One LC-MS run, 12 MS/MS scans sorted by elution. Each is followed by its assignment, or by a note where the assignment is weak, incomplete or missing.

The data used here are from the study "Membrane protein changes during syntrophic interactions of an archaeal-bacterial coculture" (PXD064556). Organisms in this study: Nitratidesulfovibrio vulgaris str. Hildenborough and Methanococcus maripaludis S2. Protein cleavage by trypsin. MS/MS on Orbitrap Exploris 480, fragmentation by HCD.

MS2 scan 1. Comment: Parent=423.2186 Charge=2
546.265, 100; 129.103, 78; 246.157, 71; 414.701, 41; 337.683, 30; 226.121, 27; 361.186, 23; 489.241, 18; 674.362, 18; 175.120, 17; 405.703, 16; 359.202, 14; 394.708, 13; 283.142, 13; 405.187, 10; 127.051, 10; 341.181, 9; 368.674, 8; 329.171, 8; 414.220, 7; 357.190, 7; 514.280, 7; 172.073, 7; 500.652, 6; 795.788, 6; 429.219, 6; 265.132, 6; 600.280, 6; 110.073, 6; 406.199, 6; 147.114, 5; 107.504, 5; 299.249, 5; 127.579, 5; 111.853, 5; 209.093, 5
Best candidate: REAENAR, 0.25
Fragment matches:
- y2, 246.157
- parent-NH3 2+, 414.701
- y4, 489.241
- y1, 175.120
- b3, 357.190
- b5, 600.280

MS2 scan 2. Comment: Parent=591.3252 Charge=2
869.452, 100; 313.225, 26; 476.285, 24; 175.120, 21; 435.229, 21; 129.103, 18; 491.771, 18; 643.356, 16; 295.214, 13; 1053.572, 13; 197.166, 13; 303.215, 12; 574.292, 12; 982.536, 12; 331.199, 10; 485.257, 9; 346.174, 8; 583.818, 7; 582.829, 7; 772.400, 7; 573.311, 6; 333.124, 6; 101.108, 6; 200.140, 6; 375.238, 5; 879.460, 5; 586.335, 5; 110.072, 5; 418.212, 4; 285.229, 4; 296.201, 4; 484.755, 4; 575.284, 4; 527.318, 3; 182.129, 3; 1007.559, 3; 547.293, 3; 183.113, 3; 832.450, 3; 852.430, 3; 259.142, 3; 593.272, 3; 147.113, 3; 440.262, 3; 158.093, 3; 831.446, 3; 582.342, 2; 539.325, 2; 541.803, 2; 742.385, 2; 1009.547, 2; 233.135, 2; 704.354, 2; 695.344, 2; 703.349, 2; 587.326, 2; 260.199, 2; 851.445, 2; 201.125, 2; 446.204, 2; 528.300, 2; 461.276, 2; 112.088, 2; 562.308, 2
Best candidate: no confident match

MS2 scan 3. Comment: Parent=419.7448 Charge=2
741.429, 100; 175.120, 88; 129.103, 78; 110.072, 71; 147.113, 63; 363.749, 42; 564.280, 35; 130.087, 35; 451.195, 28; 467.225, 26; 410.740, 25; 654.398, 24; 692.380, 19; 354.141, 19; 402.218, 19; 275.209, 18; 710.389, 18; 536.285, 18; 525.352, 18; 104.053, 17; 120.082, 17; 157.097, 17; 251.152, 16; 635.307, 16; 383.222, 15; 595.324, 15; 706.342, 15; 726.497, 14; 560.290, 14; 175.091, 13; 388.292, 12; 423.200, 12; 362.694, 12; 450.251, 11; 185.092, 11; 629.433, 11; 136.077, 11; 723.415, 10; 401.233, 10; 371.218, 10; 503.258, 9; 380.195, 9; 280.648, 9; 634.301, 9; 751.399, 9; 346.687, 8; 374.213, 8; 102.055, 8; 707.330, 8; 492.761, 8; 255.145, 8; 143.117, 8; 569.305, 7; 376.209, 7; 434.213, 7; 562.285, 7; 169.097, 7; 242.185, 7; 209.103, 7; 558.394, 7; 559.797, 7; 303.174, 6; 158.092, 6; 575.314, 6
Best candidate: no reliable match

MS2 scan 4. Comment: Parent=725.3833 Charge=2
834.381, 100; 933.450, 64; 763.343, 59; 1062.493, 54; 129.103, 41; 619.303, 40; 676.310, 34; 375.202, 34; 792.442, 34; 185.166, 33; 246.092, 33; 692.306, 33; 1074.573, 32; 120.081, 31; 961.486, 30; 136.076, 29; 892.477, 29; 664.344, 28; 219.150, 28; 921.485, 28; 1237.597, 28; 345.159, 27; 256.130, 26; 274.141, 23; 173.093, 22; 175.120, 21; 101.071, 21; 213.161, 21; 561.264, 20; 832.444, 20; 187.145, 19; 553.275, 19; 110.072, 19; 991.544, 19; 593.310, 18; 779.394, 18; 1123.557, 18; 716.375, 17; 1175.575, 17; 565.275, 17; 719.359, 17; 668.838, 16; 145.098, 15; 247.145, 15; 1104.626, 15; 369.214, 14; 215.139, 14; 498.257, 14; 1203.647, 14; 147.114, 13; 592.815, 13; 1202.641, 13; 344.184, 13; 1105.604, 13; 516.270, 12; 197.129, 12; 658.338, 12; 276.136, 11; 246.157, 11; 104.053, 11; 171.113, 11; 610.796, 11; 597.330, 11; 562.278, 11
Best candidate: not identified
Part of the spectrum fits: TATLEVAAMADEAR (2+), giving b2 173.093, y1 175.120, y2 246.157, b3 274.141, b5 516.270, y5 561.264, y6 692.306, y7 763.343, y8 834.381, y9 933.450, y10 1062.493, y11 1175.575

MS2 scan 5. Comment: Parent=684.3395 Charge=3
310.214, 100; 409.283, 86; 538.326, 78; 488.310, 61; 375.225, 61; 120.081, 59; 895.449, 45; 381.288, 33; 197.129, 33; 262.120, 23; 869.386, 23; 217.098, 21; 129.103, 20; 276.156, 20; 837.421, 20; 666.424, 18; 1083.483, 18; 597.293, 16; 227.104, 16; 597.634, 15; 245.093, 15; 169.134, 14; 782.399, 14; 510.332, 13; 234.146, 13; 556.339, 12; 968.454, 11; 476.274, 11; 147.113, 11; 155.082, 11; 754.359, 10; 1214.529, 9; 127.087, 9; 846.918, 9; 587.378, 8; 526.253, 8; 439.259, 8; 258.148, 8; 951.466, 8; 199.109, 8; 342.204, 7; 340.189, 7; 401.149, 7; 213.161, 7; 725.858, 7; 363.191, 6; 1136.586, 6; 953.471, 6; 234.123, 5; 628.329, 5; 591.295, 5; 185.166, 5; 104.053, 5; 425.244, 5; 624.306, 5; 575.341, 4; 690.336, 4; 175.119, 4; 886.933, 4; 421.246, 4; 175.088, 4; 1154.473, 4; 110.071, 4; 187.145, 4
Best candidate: no peptide assigned

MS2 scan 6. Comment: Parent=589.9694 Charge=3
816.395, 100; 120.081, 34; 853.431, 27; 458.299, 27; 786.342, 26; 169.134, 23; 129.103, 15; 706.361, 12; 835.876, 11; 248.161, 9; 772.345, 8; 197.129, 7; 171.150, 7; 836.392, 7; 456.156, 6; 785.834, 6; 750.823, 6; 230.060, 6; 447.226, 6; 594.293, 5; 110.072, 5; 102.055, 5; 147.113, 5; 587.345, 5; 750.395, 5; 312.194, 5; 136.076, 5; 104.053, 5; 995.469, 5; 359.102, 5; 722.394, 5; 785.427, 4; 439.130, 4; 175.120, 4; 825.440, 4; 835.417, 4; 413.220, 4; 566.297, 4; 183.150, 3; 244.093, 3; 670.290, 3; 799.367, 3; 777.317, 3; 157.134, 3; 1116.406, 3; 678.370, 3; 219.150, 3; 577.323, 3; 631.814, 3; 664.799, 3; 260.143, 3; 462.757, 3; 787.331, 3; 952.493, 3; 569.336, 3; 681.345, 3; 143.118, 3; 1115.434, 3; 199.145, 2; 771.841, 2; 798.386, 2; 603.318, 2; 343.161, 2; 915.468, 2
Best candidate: no peptide assigned

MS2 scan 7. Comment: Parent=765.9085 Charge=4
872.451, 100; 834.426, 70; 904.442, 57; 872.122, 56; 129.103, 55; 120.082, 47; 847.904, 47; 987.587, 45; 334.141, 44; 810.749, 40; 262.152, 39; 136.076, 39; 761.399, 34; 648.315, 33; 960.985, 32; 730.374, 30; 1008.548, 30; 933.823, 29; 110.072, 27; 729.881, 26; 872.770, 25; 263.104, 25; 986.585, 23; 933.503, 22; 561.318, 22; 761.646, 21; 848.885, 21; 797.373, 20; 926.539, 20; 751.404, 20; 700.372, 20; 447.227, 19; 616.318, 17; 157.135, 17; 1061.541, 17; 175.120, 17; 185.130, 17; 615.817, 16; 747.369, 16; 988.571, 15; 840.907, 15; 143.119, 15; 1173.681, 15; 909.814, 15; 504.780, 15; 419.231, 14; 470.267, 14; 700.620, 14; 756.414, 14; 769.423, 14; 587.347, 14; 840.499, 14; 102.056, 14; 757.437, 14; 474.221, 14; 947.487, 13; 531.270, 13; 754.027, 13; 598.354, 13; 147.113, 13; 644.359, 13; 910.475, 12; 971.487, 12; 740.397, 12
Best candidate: unassigned

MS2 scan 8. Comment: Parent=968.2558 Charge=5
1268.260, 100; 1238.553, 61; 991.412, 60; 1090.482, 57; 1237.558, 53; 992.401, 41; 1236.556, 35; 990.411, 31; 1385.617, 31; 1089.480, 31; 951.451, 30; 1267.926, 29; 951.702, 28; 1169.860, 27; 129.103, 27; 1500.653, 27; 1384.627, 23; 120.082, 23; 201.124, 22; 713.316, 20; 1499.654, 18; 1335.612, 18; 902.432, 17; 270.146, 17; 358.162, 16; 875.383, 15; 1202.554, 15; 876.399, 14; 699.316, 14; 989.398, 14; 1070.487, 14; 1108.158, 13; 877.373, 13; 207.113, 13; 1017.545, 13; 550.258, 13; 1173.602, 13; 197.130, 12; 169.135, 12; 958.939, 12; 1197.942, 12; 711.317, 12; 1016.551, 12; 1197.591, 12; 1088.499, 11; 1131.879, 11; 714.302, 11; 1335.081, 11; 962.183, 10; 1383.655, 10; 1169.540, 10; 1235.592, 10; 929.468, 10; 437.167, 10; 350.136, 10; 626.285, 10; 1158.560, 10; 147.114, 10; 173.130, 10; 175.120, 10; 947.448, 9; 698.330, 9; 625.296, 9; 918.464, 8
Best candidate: no reliable match

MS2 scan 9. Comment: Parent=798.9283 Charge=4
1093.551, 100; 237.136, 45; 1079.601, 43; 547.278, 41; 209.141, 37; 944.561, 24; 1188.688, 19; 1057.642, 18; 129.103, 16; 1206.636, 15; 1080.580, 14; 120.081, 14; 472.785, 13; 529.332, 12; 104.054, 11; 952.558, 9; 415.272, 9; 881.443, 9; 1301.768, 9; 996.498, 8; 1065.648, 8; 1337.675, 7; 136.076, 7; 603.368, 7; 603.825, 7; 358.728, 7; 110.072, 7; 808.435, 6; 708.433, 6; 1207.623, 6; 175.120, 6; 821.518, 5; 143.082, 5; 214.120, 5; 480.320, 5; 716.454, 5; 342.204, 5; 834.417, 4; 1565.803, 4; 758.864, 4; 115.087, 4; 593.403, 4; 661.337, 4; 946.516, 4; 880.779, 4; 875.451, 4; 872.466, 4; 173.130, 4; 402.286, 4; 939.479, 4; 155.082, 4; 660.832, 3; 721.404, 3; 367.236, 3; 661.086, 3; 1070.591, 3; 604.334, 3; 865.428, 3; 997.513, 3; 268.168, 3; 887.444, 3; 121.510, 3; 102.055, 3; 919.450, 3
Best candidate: unknown

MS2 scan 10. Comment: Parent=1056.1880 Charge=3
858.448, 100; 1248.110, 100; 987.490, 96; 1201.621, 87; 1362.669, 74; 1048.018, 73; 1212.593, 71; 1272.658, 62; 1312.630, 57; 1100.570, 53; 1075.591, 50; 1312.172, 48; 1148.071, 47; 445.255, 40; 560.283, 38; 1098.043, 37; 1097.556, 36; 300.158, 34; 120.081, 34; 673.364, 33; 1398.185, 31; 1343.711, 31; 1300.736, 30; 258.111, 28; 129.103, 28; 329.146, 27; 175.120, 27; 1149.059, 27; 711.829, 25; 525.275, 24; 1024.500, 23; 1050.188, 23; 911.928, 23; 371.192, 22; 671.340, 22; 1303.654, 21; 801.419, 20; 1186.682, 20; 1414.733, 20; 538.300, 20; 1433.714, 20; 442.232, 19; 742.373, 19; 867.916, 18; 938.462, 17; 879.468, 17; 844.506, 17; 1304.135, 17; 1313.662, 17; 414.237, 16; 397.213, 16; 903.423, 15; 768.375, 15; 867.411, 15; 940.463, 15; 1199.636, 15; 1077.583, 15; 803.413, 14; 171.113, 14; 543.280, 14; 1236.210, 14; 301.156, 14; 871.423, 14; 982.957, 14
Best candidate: no peptide assigned

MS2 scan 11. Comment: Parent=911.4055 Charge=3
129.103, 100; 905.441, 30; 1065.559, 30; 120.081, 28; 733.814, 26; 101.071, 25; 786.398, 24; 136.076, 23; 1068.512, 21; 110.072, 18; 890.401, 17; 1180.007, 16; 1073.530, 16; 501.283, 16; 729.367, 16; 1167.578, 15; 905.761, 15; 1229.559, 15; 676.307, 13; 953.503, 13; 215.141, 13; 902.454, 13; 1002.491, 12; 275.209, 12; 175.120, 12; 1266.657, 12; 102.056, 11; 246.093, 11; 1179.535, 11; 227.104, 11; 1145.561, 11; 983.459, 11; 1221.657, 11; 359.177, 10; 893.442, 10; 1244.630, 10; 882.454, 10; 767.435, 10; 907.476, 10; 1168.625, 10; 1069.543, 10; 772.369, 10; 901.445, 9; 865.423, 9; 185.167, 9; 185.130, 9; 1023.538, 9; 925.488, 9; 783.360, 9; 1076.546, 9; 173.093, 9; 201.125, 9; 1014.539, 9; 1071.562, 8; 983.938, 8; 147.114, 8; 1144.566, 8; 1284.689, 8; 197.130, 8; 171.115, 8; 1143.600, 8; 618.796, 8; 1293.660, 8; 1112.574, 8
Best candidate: no reliable match

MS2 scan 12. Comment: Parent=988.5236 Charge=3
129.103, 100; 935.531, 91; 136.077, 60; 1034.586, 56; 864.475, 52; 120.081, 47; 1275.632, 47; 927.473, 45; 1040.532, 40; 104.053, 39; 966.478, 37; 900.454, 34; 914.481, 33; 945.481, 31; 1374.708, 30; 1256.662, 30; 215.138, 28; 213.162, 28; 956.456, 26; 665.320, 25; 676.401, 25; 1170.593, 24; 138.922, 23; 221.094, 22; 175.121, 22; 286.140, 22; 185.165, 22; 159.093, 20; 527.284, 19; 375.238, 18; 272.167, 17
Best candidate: SNLHIYAQIVDDTTGSTLVATSTLSISR, 0.90
Chemical formula: C127H211N35O46 | Calculated monoisotopic mass: 2962.5247 Da | Bonds covered: 8 of 27 | Protein's organism: Nitratidesulfovibrio vulgaris
Fragment matches:
- y9, 935.531
- imm Y, 136.077
- y10, 1034.586
- y8, 864.475
- b8, 927.473
- y24 2+, 1256.662
- y6, 676.401
- y1, 175.121
- y3, 375.238